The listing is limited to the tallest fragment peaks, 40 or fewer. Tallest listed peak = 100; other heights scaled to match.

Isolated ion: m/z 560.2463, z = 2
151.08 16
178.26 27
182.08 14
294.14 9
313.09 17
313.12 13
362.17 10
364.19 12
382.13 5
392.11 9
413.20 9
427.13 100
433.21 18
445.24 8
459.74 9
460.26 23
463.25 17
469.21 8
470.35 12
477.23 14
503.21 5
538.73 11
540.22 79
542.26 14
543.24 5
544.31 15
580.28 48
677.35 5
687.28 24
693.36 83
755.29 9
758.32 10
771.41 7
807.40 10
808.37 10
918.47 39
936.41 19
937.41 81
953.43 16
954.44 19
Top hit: M[+15.9949]LTAFMENF
Estimated probability: 90%
PTMs: oxidation on M1 | Elemental formula: C50H74N10O15S2 | Calculated mass: 1118.4777 Da | Precursor error: +0.4 ppm | Share of listed intensity explained: 26% | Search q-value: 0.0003 | Precursor neutral mass: 1118.478 Da
Interpreted peaks: {"362.17": "b3", "433.21": "b4", "540.22": "y4", "580.28": "b5", "687.28": "y5", "758.32": "y6", "936.41": "b8-H2O", "954.44": "y8-H2O"}

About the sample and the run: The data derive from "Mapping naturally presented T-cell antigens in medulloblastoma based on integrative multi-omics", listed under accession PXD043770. This one is from Homo sapiens. Sample conditions: material: brain tumor tissue; clinical group: medulloblastoma; extract: HLA class I immunoprecipitation (W6/32). The analysis was done without digesting the sample with a protease. Acquisition details: instrument Orbitrap Fusion Lumos, fragmentation CID.